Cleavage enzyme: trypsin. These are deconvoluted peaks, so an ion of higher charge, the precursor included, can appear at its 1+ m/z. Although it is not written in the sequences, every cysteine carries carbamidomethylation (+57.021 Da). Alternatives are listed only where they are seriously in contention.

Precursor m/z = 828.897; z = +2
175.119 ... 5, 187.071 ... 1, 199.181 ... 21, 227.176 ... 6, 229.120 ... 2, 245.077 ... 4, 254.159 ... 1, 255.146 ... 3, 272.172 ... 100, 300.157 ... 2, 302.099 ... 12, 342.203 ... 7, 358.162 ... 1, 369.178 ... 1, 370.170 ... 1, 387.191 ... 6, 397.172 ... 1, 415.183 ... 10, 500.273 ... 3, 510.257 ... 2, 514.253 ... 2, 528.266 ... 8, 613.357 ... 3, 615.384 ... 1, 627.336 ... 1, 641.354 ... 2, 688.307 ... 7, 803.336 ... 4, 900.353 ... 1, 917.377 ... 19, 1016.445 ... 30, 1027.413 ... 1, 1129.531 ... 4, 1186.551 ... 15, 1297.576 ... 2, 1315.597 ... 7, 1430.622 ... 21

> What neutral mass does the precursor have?
The calculation (m/z − 1.00728) × 2 returns 1655.779 Da.

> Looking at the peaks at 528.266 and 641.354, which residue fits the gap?
The gap equals 113.088 and corresponds to leucine or isoleucine (L/I), which has a residue mass of 113.084.

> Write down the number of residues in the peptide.
Number of residues: 14.

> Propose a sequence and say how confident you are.
* LIDEGIVNDWDDPR | 0.99

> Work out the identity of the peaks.
175.119 y1, 187.071 internal EG, 199.181 a2, 227.176 b2, 229.120 internal ID, 245.077 internal DE, 255.146 y2-NH3, 272.172 y2, 300.157 internal EGI, 302.099 internal DEG, 342.203 b3, 358.162 internal IDE, 370.170 y3-NH3, 415.183 internal IDEG, 500.273 a5, 510.257 b5-H2O, 528.266 b5, 613.357 a6, 641.354 b6, 688.307 y5, 803.336 y6, 900.353 y7-NH3, 917.377 y7, 1016.445 y8, 1129.531 y9, 1186.551 y10, 1297.576 y11-H2O, 1315.597 y11, 1430.622 y12

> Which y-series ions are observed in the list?
y1, y2, y5, y6, y7, y8, y9, y10, y11 and y12.

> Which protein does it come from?
Probable glutamine--tRNA ligase (LOC113508384, A0A7E5X451, Trichoplusia ni), residues 509 to 522.